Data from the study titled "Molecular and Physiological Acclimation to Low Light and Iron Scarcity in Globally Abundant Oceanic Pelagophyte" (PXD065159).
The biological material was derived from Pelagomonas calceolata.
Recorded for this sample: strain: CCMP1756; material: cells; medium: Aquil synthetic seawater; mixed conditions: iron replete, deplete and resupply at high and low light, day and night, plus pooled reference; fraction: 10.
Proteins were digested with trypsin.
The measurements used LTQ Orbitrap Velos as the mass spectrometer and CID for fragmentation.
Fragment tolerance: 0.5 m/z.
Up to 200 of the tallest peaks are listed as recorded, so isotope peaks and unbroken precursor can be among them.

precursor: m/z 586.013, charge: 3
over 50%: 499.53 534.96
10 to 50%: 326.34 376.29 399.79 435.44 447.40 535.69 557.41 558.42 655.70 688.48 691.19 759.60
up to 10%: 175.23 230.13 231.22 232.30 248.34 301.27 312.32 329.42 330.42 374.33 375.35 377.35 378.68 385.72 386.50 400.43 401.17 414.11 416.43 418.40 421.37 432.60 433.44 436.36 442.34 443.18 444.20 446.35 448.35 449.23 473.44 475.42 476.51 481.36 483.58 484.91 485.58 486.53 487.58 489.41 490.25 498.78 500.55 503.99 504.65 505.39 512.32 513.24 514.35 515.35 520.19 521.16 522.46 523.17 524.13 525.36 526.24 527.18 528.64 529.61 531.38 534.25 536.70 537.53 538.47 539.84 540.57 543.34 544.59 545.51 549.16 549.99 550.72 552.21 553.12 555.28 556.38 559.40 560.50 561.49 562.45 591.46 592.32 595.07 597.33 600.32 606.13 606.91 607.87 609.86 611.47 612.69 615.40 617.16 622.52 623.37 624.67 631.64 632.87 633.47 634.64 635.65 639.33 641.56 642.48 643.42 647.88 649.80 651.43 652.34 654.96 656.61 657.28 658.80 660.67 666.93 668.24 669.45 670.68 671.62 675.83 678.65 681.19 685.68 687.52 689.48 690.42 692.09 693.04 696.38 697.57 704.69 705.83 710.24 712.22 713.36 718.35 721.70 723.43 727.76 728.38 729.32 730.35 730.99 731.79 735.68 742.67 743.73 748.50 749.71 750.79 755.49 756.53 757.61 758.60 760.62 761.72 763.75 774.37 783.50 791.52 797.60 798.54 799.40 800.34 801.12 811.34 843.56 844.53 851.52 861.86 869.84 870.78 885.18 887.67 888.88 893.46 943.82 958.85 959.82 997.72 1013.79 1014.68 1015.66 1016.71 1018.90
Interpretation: (tmt)-AAAAHFAQAIQAK(tmt)
Confidence: 0.99
PTMs: a TMT 6/10/11-plex tag on the N-terminus and a TMT 6/10/11-plex tag on K13; Elemental formula: C74[13C]8H132N20[15N]2O20; Monoisotopic mass: 1755.0197 Da; Backbone bonds with an ion: 9 of 12; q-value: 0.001; Protein: COP9 signalosome complex subunit 4 (PECAL_4P10270, A0A8J2SNR5); Location: 55-67; Species: Pelagomonas calceolata; Precursor neutral mass: 1755.017 Da
Fragment ions: 376.29 y1, 447.40 y2, 688.48 y4, 759.60 y5, 887.67 y6, 444.20 y6²⁺, 301.27 b1, 514.35 b4, 651.43 b5, 326.34 b5²⁺, 798.54 b6, 399.79 b6²⁺, 435.44 b7²⁺, 499.53 b8²⁺, 534.96 b9²⁺, 655.70 b11²⁺, 691.19 b12²⁺, 557.41 y3-H2O, 558.42 y3-NH3, 377.35 y1 13C, 448.35 y2 13C, 559.40 y3-NH3 13C, 652.34 b5 13C, 689.48 y4 13C, 760.62 y5 13C, 799.40 b6 13C